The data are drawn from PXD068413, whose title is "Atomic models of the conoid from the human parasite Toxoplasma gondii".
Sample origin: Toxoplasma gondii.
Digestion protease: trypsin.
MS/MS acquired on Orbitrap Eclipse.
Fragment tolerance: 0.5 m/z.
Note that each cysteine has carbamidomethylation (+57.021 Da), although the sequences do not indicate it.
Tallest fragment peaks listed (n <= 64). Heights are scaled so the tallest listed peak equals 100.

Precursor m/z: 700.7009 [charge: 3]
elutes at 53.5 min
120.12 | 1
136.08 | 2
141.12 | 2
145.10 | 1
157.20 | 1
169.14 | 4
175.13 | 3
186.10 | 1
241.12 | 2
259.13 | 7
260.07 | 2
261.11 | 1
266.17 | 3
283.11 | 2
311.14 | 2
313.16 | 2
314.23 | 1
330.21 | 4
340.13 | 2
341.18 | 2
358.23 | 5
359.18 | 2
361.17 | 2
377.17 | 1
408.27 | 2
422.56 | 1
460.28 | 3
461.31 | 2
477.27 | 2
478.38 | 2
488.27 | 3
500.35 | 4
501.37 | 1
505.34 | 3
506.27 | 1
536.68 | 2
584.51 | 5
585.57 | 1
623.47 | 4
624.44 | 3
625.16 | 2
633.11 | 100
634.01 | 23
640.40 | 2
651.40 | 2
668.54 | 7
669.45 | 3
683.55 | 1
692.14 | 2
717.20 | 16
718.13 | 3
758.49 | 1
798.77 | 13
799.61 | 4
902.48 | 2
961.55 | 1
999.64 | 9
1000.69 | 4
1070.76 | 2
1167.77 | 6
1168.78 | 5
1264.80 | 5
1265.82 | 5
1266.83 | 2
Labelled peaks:
y1: 175.13
y9: 999.64
y9^2+: 500.35
y11: 1167.77
y11^2+: 584.51
y12: 1264.80
y12^2+: 633.11
y14^2+: 717.20
y15^2+: 798.77
b3: 259.13
b4: 358.23
b5: 505.34
b5-17: 488.27
b6-17: 651.40
a4: 330.21
y9 isotope: 1000.69
y11 isotope: 1168.78
y12 isotope: 1265.82
Leading candidate: SGNVFYPAPPAPTGQAELKR - very high, 99%
Elemental formula: C95H146N26O28; Calculated mass: 2099.0800 Da; Bonds covered: 8 of 19; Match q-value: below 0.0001; Protein's organism: Toxoplasma gondii